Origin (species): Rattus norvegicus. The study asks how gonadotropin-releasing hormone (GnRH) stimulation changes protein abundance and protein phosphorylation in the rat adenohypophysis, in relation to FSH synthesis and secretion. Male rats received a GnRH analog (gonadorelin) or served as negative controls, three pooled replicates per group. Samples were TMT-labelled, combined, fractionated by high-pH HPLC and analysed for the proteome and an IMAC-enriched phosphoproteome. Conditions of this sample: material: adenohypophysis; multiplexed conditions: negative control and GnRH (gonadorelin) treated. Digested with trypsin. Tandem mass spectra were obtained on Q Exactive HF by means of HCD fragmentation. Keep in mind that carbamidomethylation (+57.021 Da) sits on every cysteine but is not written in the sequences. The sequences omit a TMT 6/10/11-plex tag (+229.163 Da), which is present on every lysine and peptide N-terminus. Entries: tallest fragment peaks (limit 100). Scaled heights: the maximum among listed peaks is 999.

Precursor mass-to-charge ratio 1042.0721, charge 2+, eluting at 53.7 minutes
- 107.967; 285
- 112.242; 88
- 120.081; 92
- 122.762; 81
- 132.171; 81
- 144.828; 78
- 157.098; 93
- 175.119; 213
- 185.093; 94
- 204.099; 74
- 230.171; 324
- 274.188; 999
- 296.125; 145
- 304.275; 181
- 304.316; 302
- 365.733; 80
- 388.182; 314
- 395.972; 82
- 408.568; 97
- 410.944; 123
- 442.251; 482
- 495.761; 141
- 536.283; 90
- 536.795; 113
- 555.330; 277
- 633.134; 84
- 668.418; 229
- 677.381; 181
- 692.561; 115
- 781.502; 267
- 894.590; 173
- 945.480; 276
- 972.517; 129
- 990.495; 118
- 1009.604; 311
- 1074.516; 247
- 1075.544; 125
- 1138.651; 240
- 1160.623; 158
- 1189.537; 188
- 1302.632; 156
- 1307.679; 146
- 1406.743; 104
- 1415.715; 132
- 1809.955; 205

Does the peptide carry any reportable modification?
No.

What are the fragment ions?
* 175.119 = y1
* 274.188 = y2
* 945.480 = y8
* 1074.516 = y9
* 1189.537 = y10
* 1302.632 = y11
* 1415.715 = y12
* 442.251 = b2
* 555.330 = b3
* 668.418 = b4
* 781.502 = b5
* 894.590 = b6
* 1009.604 = b7
* 1138.651 = b8
* 1809.955 = b14
* 230.171 = cleaved tag

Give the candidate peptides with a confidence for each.
PDLLLLDEPTNMLDVR, almost certain, 99%

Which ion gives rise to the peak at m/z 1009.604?
It is b7 at m/z 1009.604: the first 7 residues (PDLLLLD), charge 1+.

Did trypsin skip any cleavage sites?
Zero missed sites.